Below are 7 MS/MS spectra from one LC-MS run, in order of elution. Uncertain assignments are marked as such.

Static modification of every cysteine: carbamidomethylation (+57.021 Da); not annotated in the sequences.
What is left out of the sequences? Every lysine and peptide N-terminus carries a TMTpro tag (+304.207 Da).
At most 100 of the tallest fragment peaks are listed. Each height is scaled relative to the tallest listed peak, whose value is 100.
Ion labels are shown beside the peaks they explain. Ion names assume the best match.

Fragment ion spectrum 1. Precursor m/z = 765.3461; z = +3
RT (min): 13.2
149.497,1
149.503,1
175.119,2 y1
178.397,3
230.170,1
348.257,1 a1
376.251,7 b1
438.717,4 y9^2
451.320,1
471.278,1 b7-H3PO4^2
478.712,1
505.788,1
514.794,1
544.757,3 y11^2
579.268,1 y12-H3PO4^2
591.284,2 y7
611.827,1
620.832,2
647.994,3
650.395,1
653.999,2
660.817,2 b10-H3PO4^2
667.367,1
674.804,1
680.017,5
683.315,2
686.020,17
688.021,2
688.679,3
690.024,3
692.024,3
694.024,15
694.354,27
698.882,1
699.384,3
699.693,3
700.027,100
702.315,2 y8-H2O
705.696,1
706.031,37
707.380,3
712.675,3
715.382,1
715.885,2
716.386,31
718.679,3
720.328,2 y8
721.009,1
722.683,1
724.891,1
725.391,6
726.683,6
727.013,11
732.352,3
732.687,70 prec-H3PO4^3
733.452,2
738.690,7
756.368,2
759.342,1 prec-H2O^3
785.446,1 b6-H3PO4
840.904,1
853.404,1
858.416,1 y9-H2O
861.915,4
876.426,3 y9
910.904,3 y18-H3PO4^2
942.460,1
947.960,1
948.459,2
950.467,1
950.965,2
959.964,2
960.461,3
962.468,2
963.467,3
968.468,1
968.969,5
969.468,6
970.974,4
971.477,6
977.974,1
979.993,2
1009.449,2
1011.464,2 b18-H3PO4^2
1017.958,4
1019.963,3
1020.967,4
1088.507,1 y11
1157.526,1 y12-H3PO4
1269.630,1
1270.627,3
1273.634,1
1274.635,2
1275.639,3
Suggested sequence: APVS[+79.9663]GSRS[+79.9663]PDREASGSGGR (50%); alternatively APVSGS[+79.9663]RS[+79.9663]PDREASGSGGR (40%)

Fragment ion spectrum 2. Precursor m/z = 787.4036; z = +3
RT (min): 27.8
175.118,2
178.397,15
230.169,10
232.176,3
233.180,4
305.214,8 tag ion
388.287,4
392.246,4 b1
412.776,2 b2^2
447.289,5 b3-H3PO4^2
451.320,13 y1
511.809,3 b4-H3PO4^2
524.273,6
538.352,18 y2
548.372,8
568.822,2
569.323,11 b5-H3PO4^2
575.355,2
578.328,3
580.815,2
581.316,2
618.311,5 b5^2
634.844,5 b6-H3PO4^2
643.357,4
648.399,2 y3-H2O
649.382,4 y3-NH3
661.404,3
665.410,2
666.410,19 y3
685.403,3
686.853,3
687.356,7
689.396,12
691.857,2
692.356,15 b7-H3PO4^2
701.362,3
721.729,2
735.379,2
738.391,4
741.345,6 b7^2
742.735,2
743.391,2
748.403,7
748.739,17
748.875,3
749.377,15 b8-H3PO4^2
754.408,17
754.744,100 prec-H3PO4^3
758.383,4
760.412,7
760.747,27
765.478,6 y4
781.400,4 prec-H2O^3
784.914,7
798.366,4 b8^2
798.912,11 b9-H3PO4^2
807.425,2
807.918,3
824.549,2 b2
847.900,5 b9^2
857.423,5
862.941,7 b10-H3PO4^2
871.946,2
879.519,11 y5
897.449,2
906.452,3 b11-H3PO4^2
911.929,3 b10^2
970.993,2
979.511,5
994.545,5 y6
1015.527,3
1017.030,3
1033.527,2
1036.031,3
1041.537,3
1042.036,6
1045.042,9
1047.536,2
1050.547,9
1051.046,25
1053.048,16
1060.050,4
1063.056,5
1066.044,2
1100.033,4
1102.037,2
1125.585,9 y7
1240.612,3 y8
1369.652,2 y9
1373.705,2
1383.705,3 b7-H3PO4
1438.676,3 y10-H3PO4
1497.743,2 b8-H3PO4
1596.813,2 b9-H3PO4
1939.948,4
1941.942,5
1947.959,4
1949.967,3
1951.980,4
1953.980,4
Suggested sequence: SKS[+79.9663]EDMDNVQSK (99%)
Modified residues: phosphorylation on S3

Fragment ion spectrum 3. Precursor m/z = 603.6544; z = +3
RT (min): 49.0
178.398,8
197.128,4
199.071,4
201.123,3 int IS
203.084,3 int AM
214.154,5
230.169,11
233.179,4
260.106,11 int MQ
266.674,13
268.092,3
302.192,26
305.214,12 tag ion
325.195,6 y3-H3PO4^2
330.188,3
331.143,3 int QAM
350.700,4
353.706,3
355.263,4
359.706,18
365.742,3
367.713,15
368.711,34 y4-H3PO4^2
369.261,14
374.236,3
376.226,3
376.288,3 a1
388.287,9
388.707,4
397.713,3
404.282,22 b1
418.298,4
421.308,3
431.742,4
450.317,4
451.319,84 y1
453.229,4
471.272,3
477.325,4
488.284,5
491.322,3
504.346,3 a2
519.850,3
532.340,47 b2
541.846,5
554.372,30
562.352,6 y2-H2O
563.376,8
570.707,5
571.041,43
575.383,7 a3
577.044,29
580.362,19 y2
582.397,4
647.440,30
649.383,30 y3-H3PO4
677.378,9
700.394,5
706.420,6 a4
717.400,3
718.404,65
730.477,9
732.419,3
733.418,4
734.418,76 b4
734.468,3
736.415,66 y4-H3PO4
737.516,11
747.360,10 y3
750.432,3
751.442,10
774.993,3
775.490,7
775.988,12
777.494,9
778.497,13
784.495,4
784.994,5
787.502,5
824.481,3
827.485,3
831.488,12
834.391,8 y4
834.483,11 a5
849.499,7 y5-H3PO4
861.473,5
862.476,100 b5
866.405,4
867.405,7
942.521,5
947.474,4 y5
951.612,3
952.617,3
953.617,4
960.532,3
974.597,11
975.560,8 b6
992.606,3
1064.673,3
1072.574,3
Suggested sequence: VQAMQISS[+79.9663]EK (99%)
Modified residues: phosphorylation on S8

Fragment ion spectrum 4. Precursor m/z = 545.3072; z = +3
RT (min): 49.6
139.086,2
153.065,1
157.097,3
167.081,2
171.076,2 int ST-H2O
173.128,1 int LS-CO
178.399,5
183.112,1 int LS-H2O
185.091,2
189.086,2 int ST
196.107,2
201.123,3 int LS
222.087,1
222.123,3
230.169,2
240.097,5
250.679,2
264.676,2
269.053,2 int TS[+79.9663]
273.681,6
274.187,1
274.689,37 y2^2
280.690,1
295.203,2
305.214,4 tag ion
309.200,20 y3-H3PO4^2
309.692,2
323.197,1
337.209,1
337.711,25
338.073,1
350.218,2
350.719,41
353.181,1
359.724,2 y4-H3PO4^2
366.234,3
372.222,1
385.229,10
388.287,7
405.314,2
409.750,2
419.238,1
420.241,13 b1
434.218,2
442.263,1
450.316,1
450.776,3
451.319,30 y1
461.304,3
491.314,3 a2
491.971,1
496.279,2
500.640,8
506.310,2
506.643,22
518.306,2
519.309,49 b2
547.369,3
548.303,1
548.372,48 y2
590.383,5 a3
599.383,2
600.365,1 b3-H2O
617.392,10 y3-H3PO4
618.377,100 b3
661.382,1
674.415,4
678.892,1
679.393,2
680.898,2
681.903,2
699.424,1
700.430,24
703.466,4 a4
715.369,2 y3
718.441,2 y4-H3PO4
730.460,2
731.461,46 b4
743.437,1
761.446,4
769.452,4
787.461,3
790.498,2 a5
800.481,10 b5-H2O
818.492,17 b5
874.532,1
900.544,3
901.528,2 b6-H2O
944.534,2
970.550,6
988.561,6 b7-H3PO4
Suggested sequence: DVVLSTS[+79.9663]PK (99%)
Modified residues: phosphorylation on S7

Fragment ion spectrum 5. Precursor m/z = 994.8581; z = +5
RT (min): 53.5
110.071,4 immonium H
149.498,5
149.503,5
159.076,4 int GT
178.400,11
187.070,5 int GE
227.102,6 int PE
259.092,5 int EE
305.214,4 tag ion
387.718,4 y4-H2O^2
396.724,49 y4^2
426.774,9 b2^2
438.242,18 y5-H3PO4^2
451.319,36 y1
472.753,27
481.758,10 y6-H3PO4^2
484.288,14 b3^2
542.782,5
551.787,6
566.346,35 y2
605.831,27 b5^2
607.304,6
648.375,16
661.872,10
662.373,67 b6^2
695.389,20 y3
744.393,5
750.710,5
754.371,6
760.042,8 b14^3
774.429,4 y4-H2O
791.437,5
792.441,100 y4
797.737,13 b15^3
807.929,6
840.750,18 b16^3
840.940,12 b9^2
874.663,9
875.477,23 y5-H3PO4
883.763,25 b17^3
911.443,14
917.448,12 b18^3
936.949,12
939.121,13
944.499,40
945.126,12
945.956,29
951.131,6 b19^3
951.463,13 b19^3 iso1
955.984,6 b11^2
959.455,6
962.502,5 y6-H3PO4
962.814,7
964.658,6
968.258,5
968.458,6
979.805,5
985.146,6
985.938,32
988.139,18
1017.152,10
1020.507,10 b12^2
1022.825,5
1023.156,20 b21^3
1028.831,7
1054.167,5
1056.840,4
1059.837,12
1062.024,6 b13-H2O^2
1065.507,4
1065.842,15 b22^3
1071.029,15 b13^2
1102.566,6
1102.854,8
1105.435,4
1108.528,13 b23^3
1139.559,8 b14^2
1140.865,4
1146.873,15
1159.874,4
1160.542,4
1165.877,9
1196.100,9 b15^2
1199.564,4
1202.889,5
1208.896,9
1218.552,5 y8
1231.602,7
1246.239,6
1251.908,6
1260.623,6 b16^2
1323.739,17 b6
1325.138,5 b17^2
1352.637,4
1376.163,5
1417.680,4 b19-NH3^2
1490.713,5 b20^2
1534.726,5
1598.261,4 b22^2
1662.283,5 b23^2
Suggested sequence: KDDENIPMETEETHLEETTESQQNGEEGTST[+79.9663]PEDK (98%)
Modified residues: phosphorylation on T31

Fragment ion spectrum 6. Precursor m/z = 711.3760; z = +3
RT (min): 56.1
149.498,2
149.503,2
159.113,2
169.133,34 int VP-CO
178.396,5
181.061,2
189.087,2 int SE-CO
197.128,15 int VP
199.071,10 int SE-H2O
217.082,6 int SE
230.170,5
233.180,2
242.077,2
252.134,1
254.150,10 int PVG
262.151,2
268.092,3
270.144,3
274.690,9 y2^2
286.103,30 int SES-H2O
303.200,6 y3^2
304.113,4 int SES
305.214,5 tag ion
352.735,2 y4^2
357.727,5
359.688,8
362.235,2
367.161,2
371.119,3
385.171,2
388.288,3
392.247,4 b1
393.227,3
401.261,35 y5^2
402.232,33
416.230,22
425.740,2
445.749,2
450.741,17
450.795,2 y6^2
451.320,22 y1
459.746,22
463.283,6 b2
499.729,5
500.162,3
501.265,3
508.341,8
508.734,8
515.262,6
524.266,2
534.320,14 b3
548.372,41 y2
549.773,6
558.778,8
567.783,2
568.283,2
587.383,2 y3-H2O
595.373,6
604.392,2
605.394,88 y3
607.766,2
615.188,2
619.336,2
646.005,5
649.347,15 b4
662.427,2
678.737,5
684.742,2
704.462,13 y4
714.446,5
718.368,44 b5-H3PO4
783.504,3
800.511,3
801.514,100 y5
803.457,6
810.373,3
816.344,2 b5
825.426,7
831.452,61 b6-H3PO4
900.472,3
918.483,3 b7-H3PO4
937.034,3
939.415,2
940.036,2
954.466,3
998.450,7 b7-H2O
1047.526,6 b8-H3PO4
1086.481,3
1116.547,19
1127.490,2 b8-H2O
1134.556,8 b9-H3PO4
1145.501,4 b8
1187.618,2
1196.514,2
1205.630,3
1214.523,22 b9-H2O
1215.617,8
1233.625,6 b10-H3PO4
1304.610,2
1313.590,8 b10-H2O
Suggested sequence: SAADS[+79.9663]ISESVPVGPK (99%)
Modified residues: phosphorylation on S5

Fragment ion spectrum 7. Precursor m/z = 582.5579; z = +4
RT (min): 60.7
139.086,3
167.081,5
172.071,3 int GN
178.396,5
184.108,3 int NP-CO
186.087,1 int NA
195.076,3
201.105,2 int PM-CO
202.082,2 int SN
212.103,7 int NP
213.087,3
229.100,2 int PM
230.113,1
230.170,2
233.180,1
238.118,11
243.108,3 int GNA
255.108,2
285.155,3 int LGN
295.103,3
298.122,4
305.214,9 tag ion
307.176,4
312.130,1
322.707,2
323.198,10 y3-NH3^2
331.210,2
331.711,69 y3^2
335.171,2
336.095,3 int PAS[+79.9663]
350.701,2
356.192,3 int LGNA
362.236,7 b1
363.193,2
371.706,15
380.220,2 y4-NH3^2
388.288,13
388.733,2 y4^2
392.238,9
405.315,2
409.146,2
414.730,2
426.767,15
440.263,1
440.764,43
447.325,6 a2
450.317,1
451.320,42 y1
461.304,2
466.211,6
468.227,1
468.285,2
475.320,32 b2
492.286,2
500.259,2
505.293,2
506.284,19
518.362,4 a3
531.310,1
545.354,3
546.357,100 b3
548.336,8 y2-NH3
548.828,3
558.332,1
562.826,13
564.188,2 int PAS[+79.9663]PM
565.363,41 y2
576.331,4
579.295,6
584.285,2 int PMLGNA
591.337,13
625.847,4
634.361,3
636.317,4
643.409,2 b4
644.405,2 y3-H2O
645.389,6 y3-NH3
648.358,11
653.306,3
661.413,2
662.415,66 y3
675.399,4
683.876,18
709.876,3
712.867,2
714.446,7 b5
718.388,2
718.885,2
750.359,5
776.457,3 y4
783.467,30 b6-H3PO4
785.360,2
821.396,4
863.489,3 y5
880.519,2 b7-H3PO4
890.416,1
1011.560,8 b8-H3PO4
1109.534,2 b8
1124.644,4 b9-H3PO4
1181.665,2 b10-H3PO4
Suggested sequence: GIAPAS[+79.9663]PMLGNASNPNK (99%)
Modified residues: phosphorylation on S6

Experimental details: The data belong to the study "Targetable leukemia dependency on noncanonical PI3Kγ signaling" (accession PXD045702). The material is from Homo sapiens. Sample conditions: extract: phosphopeptide enrichment (Fe-NTA). The enzyme used for digestion was trypsin. MS instrument: Orbitrap Fusion Lumos | fragmentation: HCD.